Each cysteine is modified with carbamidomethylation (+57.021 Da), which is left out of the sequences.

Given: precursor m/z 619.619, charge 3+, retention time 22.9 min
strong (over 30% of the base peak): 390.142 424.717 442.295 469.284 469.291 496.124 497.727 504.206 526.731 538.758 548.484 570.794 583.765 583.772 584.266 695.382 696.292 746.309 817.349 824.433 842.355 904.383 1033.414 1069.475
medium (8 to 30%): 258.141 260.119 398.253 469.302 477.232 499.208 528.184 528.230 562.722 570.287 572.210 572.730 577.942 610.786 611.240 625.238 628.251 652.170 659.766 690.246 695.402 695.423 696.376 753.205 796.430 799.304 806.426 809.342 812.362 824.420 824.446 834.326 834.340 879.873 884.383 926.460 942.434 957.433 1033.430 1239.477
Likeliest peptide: RLGAAPEEESAY(+79.97)VAGEK, 0.90
Chemical formula: C76H122N21O31P; Theoretical neutral mass: 1855.8353 Da; Share of listed intensity explained: 26%; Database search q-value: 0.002; Organism: Homo sapiens; Measured neutral mass: 1855.835 Da; Cleavage: one end was not made by the enzyme; Order not fixed by the main ion series: R1-A4, P6-E7, Y12-K17
Fragment matches: 258.141 -> y2-H2O+; 398.253 -> b4+; 469.291 -> b5+; 477.232 -> b9++; 572.730 -> y10-H2O++; 695.382 -> b7+; 746.309 -> y6+; 796.430 -> a8+; 806.426 -> b8-H2O+; 817.349 -> y7+; 824.420 -> b8+; 842.355 -> y16-NH3++; 904.383 -> y8+; 1033.430 -> y9+

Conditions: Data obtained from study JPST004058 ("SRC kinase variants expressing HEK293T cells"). The biological material was derived from Homo sapiens. Conditions of this sample: strain: HEK293T; material: cell lysate; extract: TiO2 phosphopeptide enrichment. Proteolysis was carried out with trypsin.